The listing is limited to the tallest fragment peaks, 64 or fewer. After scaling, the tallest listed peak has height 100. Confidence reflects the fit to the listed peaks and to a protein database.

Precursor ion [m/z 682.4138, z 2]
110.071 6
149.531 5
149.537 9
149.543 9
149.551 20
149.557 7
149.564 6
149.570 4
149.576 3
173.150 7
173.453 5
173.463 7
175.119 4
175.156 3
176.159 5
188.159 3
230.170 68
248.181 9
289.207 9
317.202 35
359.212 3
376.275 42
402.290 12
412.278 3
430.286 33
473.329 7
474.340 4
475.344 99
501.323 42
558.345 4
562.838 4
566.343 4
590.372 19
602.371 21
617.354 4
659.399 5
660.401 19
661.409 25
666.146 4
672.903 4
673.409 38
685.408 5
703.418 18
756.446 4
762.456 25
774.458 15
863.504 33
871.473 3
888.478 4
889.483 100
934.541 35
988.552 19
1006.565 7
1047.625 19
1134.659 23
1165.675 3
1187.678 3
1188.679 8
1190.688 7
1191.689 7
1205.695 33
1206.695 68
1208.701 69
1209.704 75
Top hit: (+229.16)-SLATTADVK(+229.16) - 0.99
Modifications: a TMT 6/10/11-plex tag on the N-terminus and a TMT 6/10/11-plex tag on K9 | Mass error: +0.5 ppm | Bond coverage: 8 of 8 | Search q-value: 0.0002 | Organism: Homo sapiens | Precursor neutral mass: 1362.813 Da
Peak assignments: y(1) = 376.275, y(2) = 475.344, y(3) = 590.372, y(4) = 661.409, y(5) = 762.456, y(6) = 863.504, y(7) = 934.541, y(8) = 1047.625, b(1) = 317.202, b(2) = 430.286, b(3) = 501.323, b(4) = 602.371, b(5) = 703.418, b(6) = 774.458, b(7) = 889.483, b(8) = 988.552, b(2)-H2O = 412.278, b(5)-H2O = 685.408, b(6)-H2O = 756.446, b(7)-H2O = 871.473, a(1) = 289.207, a(2) = 402.290, a(3) = 473.329, precursor-H2O^2 = 673.409, whole tag = 230.170

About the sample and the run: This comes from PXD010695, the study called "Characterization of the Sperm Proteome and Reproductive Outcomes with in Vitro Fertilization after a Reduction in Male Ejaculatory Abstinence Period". The sample originates from Homo sapiens. Conditions of this sample: material: sperm from semen; clinical group: normal. Cleaved with trypsin. Acquisition: HCD on Orbitrap Fusion.